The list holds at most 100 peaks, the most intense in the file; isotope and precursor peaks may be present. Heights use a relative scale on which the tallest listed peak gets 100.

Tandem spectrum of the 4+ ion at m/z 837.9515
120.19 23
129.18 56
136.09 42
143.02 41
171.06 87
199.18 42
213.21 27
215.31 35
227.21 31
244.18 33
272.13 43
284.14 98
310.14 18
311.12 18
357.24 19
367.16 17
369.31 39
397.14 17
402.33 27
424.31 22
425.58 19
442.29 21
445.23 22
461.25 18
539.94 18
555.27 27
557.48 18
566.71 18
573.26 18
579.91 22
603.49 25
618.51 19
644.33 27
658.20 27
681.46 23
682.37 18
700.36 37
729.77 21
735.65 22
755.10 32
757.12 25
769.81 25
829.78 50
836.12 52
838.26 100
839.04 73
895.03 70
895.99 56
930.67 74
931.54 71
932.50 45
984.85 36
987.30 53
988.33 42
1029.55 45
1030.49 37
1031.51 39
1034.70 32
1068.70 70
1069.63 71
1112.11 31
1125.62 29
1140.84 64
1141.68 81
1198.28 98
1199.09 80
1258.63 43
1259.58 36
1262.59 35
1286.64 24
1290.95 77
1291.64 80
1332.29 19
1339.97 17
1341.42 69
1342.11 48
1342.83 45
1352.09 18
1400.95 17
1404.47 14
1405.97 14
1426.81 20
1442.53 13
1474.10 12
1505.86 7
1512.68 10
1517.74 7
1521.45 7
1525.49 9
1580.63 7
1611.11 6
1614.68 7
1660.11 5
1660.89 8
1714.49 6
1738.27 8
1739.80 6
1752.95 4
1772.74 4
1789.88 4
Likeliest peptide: VALITGITGQDGSYLAEFLLEKGYEVHGIVR [very strong]
Modifications: none | Chemical formula: C153H242N38O46 | Monoisotopic mass: 3347.7765 Da | Share of listed intensity explained: 40% | Backbone bonds with an ion: 19 of 30 | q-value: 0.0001 | Order not shown by the fragments: V1-A2, T5-G6, E21-K22, G23-R31
What each peak is: 120.19 immonium F, 136.09 immonium Y, 143.02 a2, 171.06 b2, 284.14 b3, 369.31 y3-H2O or a4, 397.14 b4, 555.27 b6, 700.36 y12(2+), 757.12 y13(2+), 895.03 y15(2+), 930.67 y16(2+), 984.85 y27(3+), 987.30 y17(2+), 1029.55 y9, 1030.49 y9+i, 1068.70 y18(2+), 1069.63 b11, 1112.11 y19(2+), 1140.84 y20(2+), 1198.28 y21(2+), 1262.59 y22(2+), 1286.64 y11, 1290.95 y23(2+), 1332.29 y24-H2O(2+), 1341.42 y24(2+), 1512.68 y13, 1580.63 y29-H2O(2+), 1660.11 y14

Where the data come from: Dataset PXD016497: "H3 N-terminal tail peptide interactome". The specimen is from Xenopus laevis. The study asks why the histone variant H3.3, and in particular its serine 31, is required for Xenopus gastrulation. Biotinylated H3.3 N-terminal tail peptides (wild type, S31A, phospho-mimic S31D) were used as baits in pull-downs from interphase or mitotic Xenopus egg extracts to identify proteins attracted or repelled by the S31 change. The sample: material: egg extract; extract: biotinylated H3.3 N-terminal tail peptide pull-down, streptavidin beads. The protease used was trypsin. Instrument: Orbitrap Fusion (fragmentation by HCD). Expect fragment mass errors of up to 0.5 m/z.